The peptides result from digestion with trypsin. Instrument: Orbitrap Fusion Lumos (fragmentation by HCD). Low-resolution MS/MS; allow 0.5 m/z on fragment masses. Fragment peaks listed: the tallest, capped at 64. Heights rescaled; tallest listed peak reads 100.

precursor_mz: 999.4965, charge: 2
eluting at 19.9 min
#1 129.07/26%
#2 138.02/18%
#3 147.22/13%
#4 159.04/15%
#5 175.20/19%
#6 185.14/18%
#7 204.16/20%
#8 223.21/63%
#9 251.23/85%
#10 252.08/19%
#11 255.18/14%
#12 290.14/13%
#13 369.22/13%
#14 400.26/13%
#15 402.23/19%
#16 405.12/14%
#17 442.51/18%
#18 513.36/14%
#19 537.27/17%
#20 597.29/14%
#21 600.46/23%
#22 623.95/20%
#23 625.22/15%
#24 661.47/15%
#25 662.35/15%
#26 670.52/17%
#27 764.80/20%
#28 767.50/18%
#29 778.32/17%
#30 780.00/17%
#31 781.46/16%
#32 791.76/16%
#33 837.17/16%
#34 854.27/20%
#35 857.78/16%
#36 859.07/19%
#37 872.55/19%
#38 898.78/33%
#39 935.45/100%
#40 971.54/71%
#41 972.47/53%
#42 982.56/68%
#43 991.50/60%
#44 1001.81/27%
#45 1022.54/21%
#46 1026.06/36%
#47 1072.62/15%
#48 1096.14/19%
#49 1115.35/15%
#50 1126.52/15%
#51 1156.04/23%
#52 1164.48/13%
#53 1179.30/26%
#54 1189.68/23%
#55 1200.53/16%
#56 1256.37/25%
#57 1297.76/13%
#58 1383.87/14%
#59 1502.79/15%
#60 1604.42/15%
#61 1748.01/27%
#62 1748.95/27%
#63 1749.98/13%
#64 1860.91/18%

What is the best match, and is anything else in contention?
#1 HLGSTSSQVEEGSVSAGLPR	very strong, 99%

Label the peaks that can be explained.
251.23 -> b2, 223.21 -> a2, 1748.01 -> y18, 1748.95 -> y18 isotope, 600.46 -> y6, 175.20 -> y1, 442.51 -> y4, 1860.91 -> y19, 670.52 -> b7, 1200.53 -> y12, 837.17 -> y17-H2O 2+, 781.46 -> b8-NH3, 1502.79 -> y15, 513.36 -> y5, 255.18 -> y2-NH3, 290.14 -> b3-H2O

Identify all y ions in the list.
y1, y4, y5, y6, y12, y15, y18 and y19.

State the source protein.
Rho guanine nucleotide exchange factor 18 (Arhgef18, Q6P9R4), residues 929 to 948.

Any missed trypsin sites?
There are none.